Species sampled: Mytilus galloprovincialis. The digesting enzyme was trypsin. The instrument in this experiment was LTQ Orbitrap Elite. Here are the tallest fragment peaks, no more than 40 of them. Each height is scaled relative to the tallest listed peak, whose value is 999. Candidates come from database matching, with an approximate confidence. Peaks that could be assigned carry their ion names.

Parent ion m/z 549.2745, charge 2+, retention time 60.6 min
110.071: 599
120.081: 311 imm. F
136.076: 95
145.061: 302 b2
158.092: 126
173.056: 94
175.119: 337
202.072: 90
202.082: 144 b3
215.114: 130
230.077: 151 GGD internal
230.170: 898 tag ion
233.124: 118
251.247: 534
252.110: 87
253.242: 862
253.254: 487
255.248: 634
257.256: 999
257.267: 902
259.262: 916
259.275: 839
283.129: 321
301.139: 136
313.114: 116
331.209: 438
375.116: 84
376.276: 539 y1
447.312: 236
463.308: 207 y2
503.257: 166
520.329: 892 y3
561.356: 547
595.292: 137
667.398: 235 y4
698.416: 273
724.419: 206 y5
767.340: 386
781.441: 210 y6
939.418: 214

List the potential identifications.
SGGDGGFGSK[+229.1629]
P(correct): 99%
Competing matches: none close

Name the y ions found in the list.
y1, y2, y3, y4, y5 and y6.